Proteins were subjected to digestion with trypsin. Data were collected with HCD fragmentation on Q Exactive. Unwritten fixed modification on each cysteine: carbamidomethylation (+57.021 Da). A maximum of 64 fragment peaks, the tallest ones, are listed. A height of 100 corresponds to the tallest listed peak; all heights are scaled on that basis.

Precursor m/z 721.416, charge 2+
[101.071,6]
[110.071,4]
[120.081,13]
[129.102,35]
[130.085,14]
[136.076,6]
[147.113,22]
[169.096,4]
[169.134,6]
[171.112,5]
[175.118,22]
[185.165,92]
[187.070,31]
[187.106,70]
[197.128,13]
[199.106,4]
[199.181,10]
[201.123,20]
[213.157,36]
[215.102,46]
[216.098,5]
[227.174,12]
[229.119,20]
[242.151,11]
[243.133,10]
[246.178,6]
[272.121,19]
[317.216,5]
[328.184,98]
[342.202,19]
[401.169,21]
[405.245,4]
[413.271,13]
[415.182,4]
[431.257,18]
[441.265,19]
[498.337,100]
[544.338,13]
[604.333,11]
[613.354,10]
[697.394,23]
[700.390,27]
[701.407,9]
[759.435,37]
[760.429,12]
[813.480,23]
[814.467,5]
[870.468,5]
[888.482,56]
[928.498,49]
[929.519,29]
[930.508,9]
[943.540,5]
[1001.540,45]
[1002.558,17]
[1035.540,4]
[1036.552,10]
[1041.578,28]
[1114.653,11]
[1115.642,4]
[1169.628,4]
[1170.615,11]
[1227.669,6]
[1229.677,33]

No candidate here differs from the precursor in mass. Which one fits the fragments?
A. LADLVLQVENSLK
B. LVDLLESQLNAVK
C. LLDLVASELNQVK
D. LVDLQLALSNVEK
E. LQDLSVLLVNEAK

LVDLLESQLNAVK, listed as B. b and y ion matches: 2 for A, 12 for B, 5 for C, 7 for D and 2 for E.

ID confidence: high
Annotated peaks:
328.184 → b3
185.165 → a2
888.482 → y8
1001.540 → y9
759.435 → y7
213.157 → b2
129.102 → y1-H2O
1229.677 → y11
147.113 → y1
441.265 → b4
342.202 → int(DLL)
431.257 → y4
130.085 → y1-NH3
544.338 → y5
413.271 → a4
1114.653 → y10
246.178 → y2
101.071 → immonium Q
317.216 → y3
870.468 → y8-H2O